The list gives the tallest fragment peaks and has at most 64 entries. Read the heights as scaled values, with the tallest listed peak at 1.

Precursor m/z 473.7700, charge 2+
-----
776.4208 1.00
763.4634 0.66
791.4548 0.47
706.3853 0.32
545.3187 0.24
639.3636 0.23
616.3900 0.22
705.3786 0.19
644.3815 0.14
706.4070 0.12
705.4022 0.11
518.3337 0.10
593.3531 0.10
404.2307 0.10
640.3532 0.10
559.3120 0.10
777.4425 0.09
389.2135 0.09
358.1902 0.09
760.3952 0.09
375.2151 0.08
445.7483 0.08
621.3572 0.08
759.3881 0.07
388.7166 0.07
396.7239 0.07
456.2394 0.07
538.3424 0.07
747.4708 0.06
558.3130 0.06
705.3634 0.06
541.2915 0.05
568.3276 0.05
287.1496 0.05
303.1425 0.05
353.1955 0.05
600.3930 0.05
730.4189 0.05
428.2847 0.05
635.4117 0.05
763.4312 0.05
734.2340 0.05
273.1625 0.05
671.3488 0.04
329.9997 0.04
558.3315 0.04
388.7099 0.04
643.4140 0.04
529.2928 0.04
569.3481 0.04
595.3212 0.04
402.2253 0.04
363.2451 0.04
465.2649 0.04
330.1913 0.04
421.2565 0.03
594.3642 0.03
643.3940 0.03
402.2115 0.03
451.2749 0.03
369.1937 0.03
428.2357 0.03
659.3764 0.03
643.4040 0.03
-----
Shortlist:
  GLAFRVFH, probability 99%
Precursor error: +7.4 ppm | Bond coverage: 6 of 7 | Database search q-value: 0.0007
Assignments:
y2 303.14
y3 402.21
y4 558.31
y5 705.38
y5(2+) 353.20
y6 776.42
y6(2+) 388.72
b4 389.21
b5 545.32
b5(2+) 273.16
b6 644.38
b7 791.45
y4-17 541.29
y6-17 759.39
a6 616.39
a7 763.46
int(AFR) 375.22

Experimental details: The sample was prepared from Mus musculus. Sample details: material: liver; extract: endogenous peptide extract. Enzyme field: none; sample not digested. The instrument in this experiment was timsTOF HT.